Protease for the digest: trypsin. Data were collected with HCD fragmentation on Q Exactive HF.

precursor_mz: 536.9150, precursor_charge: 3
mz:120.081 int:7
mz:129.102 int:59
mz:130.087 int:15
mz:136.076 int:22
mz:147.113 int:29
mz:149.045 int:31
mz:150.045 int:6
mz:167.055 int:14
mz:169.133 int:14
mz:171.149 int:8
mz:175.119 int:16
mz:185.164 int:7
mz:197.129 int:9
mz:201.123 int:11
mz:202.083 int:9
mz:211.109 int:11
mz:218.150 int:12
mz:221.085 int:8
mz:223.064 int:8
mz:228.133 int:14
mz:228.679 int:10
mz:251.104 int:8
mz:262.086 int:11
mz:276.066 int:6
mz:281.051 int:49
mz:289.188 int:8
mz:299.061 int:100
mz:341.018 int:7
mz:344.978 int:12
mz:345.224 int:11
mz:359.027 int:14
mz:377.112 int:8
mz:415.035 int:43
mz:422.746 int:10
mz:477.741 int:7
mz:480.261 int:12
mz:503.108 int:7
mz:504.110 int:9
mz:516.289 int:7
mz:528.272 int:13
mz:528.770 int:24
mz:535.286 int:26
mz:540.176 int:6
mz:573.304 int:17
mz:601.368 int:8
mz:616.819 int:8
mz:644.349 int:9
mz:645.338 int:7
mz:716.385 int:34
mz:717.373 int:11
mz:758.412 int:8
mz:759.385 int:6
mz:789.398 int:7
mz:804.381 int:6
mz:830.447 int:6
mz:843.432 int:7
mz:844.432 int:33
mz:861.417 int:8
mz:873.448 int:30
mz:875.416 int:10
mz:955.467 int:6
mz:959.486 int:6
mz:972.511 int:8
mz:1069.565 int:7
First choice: TC(cam)DYPVN(deam)GKPNSQK, 99%
PTMs: carbamidomethylation on C2 and deamidation on N7; Chemical formula: C67H105N19O25S; Error: -1.1 ppm; Matched intensity: 27%; Bond coverage: 8 of 13; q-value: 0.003; Precursor neutral mass: 1607.723 Da; Order taken from the database: T1-C2, G8-K9, P10-Q13
Peak annotations: y_1+ +K (147.113), y_5+ (573.304), y_7+ +GK (758.412), y_8+ +N(deam) (873.448), y_9+ +V (972.511), y_10+ +P (1069.565), y_10++ (535.286), y_11++ +Y (616.819), b_2+ +TC(cam) (262.086), b_3+ +D (377.112), b_4+ +Y (540.176), y_1-H2O+ (129.102), y_1-NH3+ (130.087), imm(Y) (136.076)